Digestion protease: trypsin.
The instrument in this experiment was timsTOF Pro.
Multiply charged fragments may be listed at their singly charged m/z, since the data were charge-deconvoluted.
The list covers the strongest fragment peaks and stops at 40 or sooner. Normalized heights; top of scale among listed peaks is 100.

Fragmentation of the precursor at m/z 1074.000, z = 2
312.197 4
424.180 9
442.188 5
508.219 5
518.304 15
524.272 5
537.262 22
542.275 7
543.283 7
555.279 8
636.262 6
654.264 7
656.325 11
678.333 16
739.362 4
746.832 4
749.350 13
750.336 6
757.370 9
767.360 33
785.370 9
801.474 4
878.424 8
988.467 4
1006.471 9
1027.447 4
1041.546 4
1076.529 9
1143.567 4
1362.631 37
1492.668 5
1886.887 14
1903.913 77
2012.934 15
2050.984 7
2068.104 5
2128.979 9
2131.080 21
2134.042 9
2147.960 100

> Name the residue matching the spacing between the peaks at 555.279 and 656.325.
Peak-to-peak difference 101.046; matches threonine (T), residue mass 101.048.

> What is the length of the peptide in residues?
It has 18 residues.

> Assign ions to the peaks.
y4 518.304, y5 +C[Carbamidomethyl] 678.333, y7 +EA 878.424, y8 +Q 1006.471, y11 +PC[Carbamidomethyl]V 1362.631, y16 1903.913, b4 442.188, b5 +L 555.279, b6 +T 656.325, b7 +E 785.370, y8-H2O 988.467, y16-NH3 1886.887, b4-H2O 424.180, b5-H2O 537.262, b7-H2O 767.360, a7 757.370

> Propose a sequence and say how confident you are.
DQPTLTEPC[Carbamidomethyl]VQEAC[Carbamidomethyl]PVFR, 99%

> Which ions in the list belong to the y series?
y4, y5, y7, y8, y11 and y16.

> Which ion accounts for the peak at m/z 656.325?
m/z 656.325 is due to b6, that is, the first 6 residues (DQPTLT), charge 1+.

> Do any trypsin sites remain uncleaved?
None were missed.